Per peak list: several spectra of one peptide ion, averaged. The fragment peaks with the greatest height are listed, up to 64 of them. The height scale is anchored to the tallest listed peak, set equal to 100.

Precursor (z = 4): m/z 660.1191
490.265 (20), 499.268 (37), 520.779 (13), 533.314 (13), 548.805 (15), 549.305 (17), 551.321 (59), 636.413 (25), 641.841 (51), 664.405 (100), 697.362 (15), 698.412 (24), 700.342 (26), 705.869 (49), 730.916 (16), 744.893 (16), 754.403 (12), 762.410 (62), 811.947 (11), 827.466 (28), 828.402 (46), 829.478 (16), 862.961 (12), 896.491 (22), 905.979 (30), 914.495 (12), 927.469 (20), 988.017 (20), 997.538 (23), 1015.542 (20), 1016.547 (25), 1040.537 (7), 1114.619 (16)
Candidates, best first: {"RPIPSIYSTVLQELLVQQHLM(ox)R": "almost certain, 99%"}
Residues the ladder does not order: R1-S5, E13-L14, Q18-R22
Annotation:
mz,ion
499.268,b9-H2O²⁺
520.779,y8²⁺
533.314,b5-H2O
548.805,b10-H2O²⁺
549.305,b10-H2O²⁺ M+1
551.321,b5
636.413,a6
641.841,y10²⁺
664.405,b6
697.362,y11-NH3²⁺
700.342,y5
705.869,y11²⁺
762.410,y12²⁺
811.947,y13²⁺
827.466,b7
828.402,y6
896.491,b8-H2O
905.979,y15²⁺
914.495,b8
927.469,y7
997.538,b9-H2O
1015.542,b9
1016.547,b9 M+1

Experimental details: The biological material was derived from Zea mays. Fragment ions were generated by CID.